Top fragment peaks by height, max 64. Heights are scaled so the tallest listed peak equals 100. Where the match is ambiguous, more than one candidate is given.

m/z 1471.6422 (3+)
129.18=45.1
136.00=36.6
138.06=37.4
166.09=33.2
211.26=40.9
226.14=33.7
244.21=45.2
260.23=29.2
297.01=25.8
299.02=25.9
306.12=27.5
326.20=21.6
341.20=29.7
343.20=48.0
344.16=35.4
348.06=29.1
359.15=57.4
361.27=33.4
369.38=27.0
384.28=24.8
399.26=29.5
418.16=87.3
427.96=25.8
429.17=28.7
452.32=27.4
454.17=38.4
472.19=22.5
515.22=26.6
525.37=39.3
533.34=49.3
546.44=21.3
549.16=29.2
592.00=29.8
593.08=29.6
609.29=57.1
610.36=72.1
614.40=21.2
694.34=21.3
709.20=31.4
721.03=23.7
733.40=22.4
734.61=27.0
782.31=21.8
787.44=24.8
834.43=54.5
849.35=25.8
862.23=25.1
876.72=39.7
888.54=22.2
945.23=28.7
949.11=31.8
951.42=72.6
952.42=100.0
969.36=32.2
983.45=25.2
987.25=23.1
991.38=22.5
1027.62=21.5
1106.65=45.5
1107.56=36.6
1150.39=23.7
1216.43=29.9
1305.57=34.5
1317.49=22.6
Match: no peptide assigned
Measured neutral mass: 4411.905 Da

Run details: Organism: Mus musculus. The experiment used Orbitrap Fusion Lumos as its mass spectrometer. Fragment m/z values are accurate only to about 0.5.